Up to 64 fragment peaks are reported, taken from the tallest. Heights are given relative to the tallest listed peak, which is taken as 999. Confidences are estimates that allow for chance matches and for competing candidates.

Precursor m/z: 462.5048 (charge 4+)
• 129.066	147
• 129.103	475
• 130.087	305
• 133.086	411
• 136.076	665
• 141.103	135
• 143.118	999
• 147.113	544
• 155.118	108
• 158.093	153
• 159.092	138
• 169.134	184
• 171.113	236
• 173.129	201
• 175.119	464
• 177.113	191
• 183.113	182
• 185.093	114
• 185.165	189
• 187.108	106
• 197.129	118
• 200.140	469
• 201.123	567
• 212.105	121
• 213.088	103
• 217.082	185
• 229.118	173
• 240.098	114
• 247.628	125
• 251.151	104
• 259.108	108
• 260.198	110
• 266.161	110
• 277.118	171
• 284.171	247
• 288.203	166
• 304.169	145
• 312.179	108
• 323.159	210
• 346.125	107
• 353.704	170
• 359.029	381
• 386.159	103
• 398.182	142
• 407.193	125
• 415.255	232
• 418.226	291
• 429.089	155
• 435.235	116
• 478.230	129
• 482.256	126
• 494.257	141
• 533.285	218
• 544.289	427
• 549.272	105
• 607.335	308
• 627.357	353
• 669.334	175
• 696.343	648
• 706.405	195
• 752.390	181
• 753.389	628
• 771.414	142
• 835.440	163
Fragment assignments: 129.10 -> y1-H2O, 130.09 -> y1-NH3, 136.08 -> immonium Y, 147.11 -> y1, 212.11 -> b3(2+), 247.63 -> b4(2+), 266.16 -> y2-H2O, 284.17 -> y2, 304.17 -> b5(2+), 353.70 -> b6(2+), 398.18 -> int. PYH, 418.23 -> b7(2+), 435.24 -> b12(3+), 482.26 -> b8(2+), 494.26 -> b4, 544.29 -> y4, 607.34 -> b5, 706.41 -> b6, 771.41 -> y7, 835.44 -> b7
Top hit: RHEALVEQLGGIPYHK (firm)
Formula: C83H131N25O23; Monoisotopic mass: 1845.9850 Da; Error: +2.8 ppm; Cleavages seen: 10 of 15; Protein match: Malate dehydrogenase (CELE_VF13D12L.3, G5EDW8); Location: 363-378; Taxon: Caenorhabditis elegans; Precursor neutral mass: 1845.990 Da; Residues whose order the peaks leave open: R1-E3, G10-I12, P13-Y14

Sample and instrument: The study's record names Caenorhabditis elegans and Homo sapiens. Cleavage enzyme: trypsin. For these measurements the instrument was Q Exactive HF and fragmentation was done by HCD.